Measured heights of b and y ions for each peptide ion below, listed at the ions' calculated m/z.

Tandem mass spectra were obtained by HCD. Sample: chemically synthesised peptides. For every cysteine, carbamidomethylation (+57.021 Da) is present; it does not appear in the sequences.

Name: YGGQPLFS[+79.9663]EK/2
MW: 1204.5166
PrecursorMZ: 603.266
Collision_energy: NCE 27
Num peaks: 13
147.113 22 y1
221.092 35 b2
276.155 3 y2
278.114 12 b3
400.683 3 y6++
406.172 54 b4
443.154 8 y3
590.222 5 y4
616.309 6 b6
763.377 4 b7
800.359 100 y6
985.439 10 y8
1042.460 19 y9

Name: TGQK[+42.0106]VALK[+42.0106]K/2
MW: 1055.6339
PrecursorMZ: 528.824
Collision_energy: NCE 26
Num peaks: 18
147.113 38 y1
159.076 13 b2
287.135 20 b3
317.218 41 y2
385.760 7 y6++
430.302 33 y3
449.790 52 y7++
457.241 45 b4
478.300 26 y8++
501.340 100 y4
556.309 24 b5
600.408 90 y5
627.346 12 b6
740.430 12 b7
770.513 87 y6
898.572 11 y7
910.536 14 b8
955.594 8 y8

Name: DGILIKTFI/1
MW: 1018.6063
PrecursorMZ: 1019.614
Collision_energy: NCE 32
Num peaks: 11
279.170 2 y2
286.140 100 b3
399.224 96 b4
508.313 36 y4
512.308 22 b5
621.397 9 y5
640.403 4 b6
734.481 4 y6
741.451 34 b7
888.519 10 b8
904.587 3 y8

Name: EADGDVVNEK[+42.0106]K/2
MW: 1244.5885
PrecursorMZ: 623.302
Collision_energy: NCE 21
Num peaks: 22
147.113 16 y1
201.087 15 b2
316.114 6 b3
317.218 17 y2
373.135 3 b4
379.724 1 y6++
446.261 14 y3
465.748 5 y8++
488.162 9 b5
523.262 16 y9++
558.780 6 y10++
560.304 98 y4
587.231 15 b6
659.372 100 y5
686.299 9 b7
758.441 38 y6
800.342 2 b8
873.468 12 y7
929.385 3 b9
930.489 17 y8
1045.516 29 y9
1099.490 3 b10